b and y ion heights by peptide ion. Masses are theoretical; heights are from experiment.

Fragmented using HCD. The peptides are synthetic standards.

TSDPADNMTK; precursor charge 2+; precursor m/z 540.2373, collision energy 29
147.11=90 "y1"
189.09=250 "b2"
248.16=20 "y2"
304.11=140 "b3"
388.68=539 "y7^2"
446.20=110 "y8^2"
493.24=110 "y4"
608.27=120 "y5"
679.31=170 "y6"
776.36=999 "y7"
832.31=20 "b8"
891.39=360 "y8"
978.42=110 "y9"

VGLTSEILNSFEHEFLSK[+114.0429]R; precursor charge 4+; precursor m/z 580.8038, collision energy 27
157.10=30 "b2"
252.65=20 "y3^2"
270.18=10 "b3"
309.19=10 "y4^2"
371.23=30 "b4"
417.26=20 "y2"
503.25=20 "y11^3"
504.29=130 "y3"
515.78=70 "y7^2"
540.94=40 "y12^3"
578.64=20 "y13^3"
580.30=50 "y8^2"
587.30=220 "b6"
617.37=60 "y4"
653.83=120 "y9^2"
684.34=20 "y16^3"
697.35=370 "y10^2"
700.39=270 "b7"
754.37=999 "y11^2"
764.44=60 "y5"
778.88=30 "b14^2"
810.91=360 "y12^2"
813.47=20 "b8"
867.45=100 "y13^2"
893.48=50 "y6"
931.97=30 "y14^2"
975.49=50 "y15^2"
1030.54=30 "y7"
1159.59=20 "y8"

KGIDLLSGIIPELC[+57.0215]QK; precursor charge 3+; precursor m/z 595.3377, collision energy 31
147.11=10 "y1"
275.17=20 "y2"
387.69=480 "y6^2"
414.23=20 "b4"
435.20=80 "y3"
444.24=20 "y7^2"
527.32=50 "b5"
548.29=130 "y4"
640.40=60 "b6"
677.33=90 "y5"
727.43=30 "b7"
774.38=999 "y6"
784.46=380 "b8"
887.47=60 "y7"
897.54=679 "b9"
1010.62=110 "b10"

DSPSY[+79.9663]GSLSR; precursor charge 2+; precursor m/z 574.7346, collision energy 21
203.07=20 "b2"
262.15=10 "y2"
473.71=999 "y8^2"
517.22=30 "y9^2"
519.29=40 "y5"
762.32=20 "y6"
849.35=30 "y7"
946.40=50 "y8"

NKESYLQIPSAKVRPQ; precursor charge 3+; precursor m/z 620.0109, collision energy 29
147.08=80 "y1"
243.15=100 "b2"
244.13=40 "y2"
349.72=20 "y6^2"
368.19=40 "b6^2"
372.19=80 "b3"
393.24=40 "y7^2"
400.23=20 "y3"
432.22=80 "b7^2"
441.76=589 "y8^2"
459.22=20 "b4"
488.76=10 "b8^2"
498.30=70 "y9^2"
499.30=70 "y4"
562.33=30 "y10^2"
618.87=60 "y11^2"
622.28=80 "b5"
627.39=60 "y5"
698.43=60 "y6"
700.41=50 "y12^2"
735.37=120 "b6"
743.92=180 "y13^2"
785.46=120 "y7"
807.95=10 "b14^2"
808.44=300 "y14^2"
863.43=220 "b7"
882.52=999 "y8"
976.51=80 "b8"
995.60=80 "y9"
1123.66=30 "y10"

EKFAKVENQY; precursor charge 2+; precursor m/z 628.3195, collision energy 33
182.08=824 "y1"
258.14=350 "b2"
310.14=250 "y2"
405.21=649 "b3"
416.73=50 "b7^2"
424.18=75 "y3"
473.75=250 "b8^2"
476.25=300 "b4"
537.78=125 "b9^2"
553.23=50 "y4"
563.80=125 "y9^2"
604.35=200 "b5"
703.41=250 "b6"
780.39=400 "y6"
832.46=275 "b7"
851.43=649 "y7"
946.50=275 "b8"
998.49=999 "y8"
1074.56=100 "b9"

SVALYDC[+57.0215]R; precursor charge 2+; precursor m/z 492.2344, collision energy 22
187.11=529 "b2"
258.14=390 "b3"
307.12=20 "y4^2"
335.15=110 "y2"
363.67=30 "y5^2"
371.23=100 "b4"
399.18=120 "y6^2"
448.72=10 "y7^2"
450.18=130 "y3"
613.24=589 "y4"
726.32=300 "y5"
797.36=999 "y6"

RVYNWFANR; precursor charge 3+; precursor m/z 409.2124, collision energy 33
175.12=440 "y1"
256.18=120 "b2"
289.16=140 "y2"
360.20=999 "y3"
419.24=180 "b3"
507.27=629 "y4"
533.28=699 "b4"
693.35=80 "y5"
719.36=150 "b5"

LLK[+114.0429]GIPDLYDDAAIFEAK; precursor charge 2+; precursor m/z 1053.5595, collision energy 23
218.15=30 "y2"
347.19=20 "y3"
469.31=230 "b3"
494.26=90 "y4"
526.33=70 "b4"
607.34=20 "y5"
639.42=989 "b5"
678.38=10 "y6"
736.47=20 "b6"
749.42=10 "y7"
851.50=30 "b7"
864.45=30 "y8"
940.48=390 "y16^2"
964.58=60 "b8"
979.47=30 "y9"
997.02=50 "y17^2"
1127.65=30 "b9"
1142.54=60 "y10"
1242.67=20 "b10"
1255.62=40 "y11"
1357.70=20 "b11"
1370.65=20 "y12"
1467.70=999 "y13"
1499.77=20 "b13"
1580.78=30 "y14"
1612.86=20 "b14"
1637.81=160 "y15"

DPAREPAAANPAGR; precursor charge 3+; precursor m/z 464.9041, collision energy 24
175.12=10 "y1"
200.62=320 "y4^2"
213.09=20 "b2"
232.14=20 "y2"
257.64=90 "y5^2"
285.14=20 "b5^2"
293.16=20 "y6^2"
303.18=70 "y3"
328.68=10 "y7^2"
333.66=100 "b6^2"
369.18=210 "b7^2"
400.23=999 "y4"
404.70=450 "b8^2"
412.72=20 "y9^2"
440.23=330 "b4"
497.24=90 "b10^2"
514.27=370 "y5"
555.29=20 "y11^2"
569.27=100 "b5"
585.31=190 "y6"
590.81=90 "y12^2"
656.35=140 "y7"
727.38=30 "y8"
737.36=210 "b7"
808.39=360 "b8"
879.43=250 "b9"
993.47=100 "b10"

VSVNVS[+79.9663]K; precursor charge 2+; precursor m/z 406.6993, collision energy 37
147.11=170 "y1"
187.11=999 "b2"
314.11=170 "y2"
400.22=170 "b4"
527.22=60 "y4"
713.32=70 "y6"